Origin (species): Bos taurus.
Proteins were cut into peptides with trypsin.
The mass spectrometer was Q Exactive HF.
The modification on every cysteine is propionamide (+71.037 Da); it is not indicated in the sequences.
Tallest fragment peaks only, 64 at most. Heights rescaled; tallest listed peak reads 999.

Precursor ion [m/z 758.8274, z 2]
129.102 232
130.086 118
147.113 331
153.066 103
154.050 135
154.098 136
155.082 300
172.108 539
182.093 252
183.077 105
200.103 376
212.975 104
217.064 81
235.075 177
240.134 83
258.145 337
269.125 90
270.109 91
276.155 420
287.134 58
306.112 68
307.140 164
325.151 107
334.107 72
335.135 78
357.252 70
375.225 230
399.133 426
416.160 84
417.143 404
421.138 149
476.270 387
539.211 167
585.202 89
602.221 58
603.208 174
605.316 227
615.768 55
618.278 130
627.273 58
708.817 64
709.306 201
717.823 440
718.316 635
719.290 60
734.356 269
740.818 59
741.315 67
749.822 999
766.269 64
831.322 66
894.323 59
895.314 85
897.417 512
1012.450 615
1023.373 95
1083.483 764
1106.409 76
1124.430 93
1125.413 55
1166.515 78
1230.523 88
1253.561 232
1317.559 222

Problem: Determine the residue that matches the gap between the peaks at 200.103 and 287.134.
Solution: The spacing of 87.031 matches serine (S), whose residue mass is 87.032.

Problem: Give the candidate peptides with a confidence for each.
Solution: QASM(+15.99)ADYEETVEK, probability 99%

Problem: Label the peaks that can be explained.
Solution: 129.10 y_1-18; 130.09 y_1-17; 147.11 y_1; 172.11 a_2; 182.09 b_2-18; 183.08 b_2-17; 200.10 b_2; 217.06 int(SM(+15.99)-18); 235.08 int(SM(+15.99)); 258.15 y_2-18; 269.13 b_3-18; 270.11 b_3-17; 276.16 y_2; 287.13 b_3; 306.11 int(ASM(+15.99)); 334.11 int(M(+15.99)AD); 375.23 y_3; 416.16 b_4-18; 417.14 b_4-17; 421.14 int(SM(+15.99)AD); 476.27 y_4; 602.22 b_6-18; 603.21 b_6-17; 605.32 y_5; 615.77 y_10^2+; 734.36 y_6; 749.82 parent-18^2+; 766.27 b_7-17; 894.32 b_8-18; 895.31 b_8-17; 897.42 y_7; 1012.45 y_8; 1023.37 b_9-18; 1083.48 y_9; 1124.43 b_10-18; 1125.41 b_10-17; 1166.52 y_10-64; 1230.52 y_10; 1317.56 y_11

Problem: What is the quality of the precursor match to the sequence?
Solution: The error is +0.2 ppm relative to the theoretical m/z of 758.8272.

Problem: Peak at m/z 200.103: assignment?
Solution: The peak at m/z 200.103 is the ion b_2, which here means the first 2 residues (QA), charge 1+.